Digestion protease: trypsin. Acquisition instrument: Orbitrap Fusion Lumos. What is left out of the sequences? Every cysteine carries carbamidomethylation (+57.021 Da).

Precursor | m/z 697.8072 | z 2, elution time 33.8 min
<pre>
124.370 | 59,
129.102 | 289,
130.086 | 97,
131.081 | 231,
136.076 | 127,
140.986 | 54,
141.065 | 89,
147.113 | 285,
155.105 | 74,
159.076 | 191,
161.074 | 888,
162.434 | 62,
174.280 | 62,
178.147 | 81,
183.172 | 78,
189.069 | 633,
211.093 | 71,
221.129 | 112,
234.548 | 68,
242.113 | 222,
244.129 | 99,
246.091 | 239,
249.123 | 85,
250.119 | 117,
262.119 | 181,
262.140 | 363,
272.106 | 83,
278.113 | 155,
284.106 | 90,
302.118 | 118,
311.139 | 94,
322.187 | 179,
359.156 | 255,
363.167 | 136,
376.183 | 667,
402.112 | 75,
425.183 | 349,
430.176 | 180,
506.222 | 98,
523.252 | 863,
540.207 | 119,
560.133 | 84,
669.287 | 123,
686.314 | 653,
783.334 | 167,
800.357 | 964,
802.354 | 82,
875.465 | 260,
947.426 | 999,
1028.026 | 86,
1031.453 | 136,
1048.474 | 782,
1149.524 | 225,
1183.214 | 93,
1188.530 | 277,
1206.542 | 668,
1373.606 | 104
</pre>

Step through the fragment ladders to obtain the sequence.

Taking the precursor at m/z 697.8072 with its charge of 2+, we get a neutral mass of 1393.600 Da.

Stepping through the y ions from the C-terminus, beginning from water plus a proton (19.018):
y1 147.113: +128.095 = K
y2 262.140: +115.027 = D
y3 376.183: +114.043 = N
y4 523.252: +147.069 = F
y5 686.314: +163.062 = Y
y6 800.357: +114.043 = N
y7 947.426: +147.069 = F
y8 1048.474: +101.048 = T
y9 1149.524: +101.050 = T
y10 1206.542: +57.018 = G
Interval from the last y ion to the full peptide (MH+): 188.07 = a gap that could be G + M, or S + T

Stepping through the b ions from the N-terminus, beginning from a proton (1.007):
b2 189.069: +188.062 = a gap that could be G + M, or S + T
b3 246.091: +57.022 = G

That gives [188.062 Da]GTTFNYFNDK; these steps do not settle the rest.

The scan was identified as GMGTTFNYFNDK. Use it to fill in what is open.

- GM: calculated 188.062, observed 188.062
The whole peptide comes to 1393.597 Da, against 1393.600 measured.

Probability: 99%
Peak assignments:
129.102,y1-H2O
130.086,y1-NH3
131.081,int(GT-CO)
136.076,immonium Y
141.065,int(GT-H2O)
147.113,y1
159.076,int(GT)
161.074,a2
189.069,b2
221.129,int(TF-CO)
244.129,y2-H2O
246.091,b3
249.123,int(TF)
250.119,int(NY-CO)
262.119,int(FN)
262.140,y2
278.113,int(NY)
311.139,int(YF)
359.156,y3-NH3
363.167,int(TFN)
376.183,y3
425.183,int(FNY)
430.176,b5-H2O
506.222,y4-NH3
523.252,y4
540.207,int(YFND)
686.314,y5
783.334,y6-NH3
800.357,y6
947.426,y7
1031.453,y8-NH3
1048.474,y8
1149.524,y9
1188.530,y10-H2O
1206.542,y10